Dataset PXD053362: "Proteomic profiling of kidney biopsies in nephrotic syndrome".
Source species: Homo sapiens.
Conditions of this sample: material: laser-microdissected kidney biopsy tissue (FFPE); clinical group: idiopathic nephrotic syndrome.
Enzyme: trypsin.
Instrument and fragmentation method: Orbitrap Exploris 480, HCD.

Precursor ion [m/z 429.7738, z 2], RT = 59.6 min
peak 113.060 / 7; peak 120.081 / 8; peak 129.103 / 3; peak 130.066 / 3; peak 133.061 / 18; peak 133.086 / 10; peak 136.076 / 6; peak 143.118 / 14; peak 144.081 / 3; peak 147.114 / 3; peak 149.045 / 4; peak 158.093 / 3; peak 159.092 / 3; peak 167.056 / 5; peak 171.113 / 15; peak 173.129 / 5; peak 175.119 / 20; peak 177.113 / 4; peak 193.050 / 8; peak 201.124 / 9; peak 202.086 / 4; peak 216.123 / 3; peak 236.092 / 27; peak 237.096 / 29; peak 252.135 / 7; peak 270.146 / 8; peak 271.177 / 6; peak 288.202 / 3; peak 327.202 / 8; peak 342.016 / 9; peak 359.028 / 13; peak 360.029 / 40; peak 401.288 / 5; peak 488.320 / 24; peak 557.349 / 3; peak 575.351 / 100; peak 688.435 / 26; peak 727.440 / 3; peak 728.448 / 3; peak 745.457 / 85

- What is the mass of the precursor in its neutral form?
  The expression (m/z − 1.00728) × 2 evaluates to 857.533 Da.

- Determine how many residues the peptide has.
  A total of 8 residues.

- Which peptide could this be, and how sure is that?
  LGISSLIR
Confidence: firm, 99%

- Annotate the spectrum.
  175.12 y1 | 288.20 y2 | 401.29 y3 | 488.32 y4 | 575.35 y5 | 688.44 y6 | 745.46 y7 | 171.11 b2 | 158.09 y1-NH3 | 271.18 y2-NH3 | 727.44 y7-H2O | 143.12 a2 | 173.13 internal IS-CO | 201.12 internal IS

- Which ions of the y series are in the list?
  y1, y2, y3, y4, y5, y6 and y7.

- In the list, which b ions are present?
  b2.